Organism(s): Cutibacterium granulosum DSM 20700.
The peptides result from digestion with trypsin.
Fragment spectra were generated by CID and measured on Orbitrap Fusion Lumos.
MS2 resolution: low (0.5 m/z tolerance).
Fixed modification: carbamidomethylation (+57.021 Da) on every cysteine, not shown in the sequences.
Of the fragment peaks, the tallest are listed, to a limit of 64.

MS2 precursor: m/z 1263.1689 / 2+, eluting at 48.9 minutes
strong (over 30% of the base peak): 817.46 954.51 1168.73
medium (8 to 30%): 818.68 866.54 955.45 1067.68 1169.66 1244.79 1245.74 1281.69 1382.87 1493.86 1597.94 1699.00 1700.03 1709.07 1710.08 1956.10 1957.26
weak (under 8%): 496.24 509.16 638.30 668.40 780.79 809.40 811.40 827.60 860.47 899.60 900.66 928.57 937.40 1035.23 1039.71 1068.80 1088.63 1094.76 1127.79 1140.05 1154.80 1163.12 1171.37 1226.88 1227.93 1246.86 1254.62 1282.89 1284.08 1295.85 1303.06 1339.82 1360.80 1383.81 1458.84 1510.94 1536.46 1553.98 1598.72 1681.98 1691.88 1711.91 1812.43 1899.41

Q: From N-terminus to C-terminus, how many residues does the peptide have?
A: It contains 24 residues.

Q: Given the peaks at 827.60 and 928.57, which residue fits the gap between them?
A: Spacing 100.97 -> threonine (T), residue mass 101.05.

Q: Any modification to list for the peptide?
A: No, none.

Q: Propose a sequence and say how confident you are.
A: VTAGQLGSLTSQTITIHGQSEQIR
Match confidence: 99%

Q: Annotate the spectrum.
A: y7 817.46, b9 827.60, a10 900.66, b10 928.57, y8 954.51, y8 M+1 955.45, y19^2 1035.23, y9 1067.68, y9 M+1 1068.80, y21^2 1127.79, y10 1168.73, y10 M+1 1169.66, b13-H2O 1226.88, b13 1244.79, y11 1281.69, y11 M+1 1282.89, b14-H2O 1339.82, y12 1382.87, y12 M+1 1383.81, b15 1458.84, y13-NH3 1493.86, y13 1510.94, b16-H2O 1553.98, y14 1597.94, y15-NH3 1681.98, y15 1699.00, y15 M+1 1700.03, b17 1709.07, b17 M+1 1710.08, y18 1956.10, y18 M+1 1957.26